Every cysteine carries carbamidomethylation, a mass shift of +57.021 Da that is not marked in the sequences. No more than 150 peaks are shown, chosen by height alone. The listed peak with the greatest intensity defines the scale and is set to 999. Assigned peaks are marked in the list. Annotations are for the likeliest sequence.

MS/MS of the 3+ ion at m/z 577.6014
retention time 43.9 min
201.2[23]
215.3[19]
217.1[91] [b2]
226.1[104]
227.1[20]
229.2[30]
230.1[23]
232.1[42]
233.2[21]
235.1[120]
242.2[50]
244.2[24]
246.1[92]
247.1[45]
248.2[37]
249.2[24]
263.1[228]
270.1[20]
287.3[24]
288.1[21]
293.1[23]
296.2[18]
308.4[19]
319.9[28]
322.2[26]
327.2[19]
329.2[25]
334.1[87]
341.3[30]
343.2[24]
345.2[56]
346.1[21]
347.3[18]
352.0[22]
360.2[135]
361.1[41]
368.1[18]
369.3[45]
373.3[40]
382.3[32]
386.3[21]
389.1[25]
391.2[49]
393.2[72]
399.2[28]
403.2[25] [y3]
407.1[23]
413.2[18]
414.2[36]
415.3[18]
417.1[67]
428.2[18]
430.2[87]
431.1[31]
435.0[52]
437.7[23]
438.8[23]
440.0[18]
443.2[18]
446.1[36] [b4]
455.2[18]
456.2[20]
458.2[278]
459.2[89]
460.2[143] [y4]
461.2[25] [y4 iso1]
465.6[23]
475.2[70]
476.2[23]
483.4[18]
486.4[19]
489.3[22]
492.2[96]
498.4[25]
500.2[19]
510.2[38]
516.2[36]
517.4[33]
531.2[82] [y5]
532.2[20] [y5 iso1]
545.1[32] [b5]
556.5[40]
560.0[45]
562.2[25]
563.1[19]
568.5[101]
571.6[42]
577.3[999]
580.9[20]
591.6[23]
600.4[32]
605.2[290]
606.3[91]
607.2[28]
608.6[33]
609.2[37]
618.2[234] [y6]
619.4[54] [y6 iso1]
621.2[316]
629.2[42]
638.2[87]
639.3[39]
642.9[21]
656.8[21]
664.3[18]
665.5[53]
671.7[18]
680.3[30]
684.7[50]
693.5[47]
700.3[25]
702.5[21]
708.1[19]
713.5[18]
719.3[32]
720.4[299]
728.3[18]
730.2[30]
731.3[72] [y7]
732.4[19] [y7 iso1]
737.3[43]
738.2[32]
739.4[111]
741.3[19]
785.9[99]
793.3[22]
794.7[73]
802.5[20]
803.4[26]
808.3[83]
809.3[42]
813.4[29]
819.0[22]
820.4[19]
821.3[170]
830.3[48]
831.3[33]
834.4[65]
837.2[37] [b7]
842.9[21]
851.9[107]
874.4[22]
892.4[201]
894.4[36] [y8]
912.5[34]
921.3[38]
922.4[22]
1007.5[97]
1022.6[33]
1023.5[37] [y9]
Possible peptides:
- SENDVYEYLSAGVER: 90%
Mods: none
Molecular formula: C74H111N19O29
Calculated monoisotopic mass: 1729.7795 Da
Precursor mass error: +1.7 ppm
Intensity explained: 11%
Source protein: 1-(5-phosphoribosyl)-5-[(5-phosphoribosylamino)methylideneamino] imidazole-4-carboxamide isomerase (hisA, O35006)
Residues: 88-102
Stretches of unproven order: S1-E2, N3-D4, V13-R15

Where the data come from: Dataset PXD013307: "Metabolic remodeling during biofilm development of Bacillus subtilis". The origin of the sample is Bacillus subtilis subsp. subtilis NCIB 3610 = ATCC 6051 = DSM 10. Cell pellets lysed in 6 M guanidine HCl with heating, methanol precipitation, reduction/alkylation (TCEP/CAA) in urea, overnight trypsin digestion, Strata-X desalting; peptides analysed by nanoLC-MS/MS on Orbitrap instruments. Conditions of this sample: strain: NCIB 3610; material: pellicle biofilm cells; time: 28 h. The proteins underwent trypsin digestion. Tandem mass spectra were obtained by HCD. Low-resolution MS/MS; allow 0.5 m/z on fragment masses.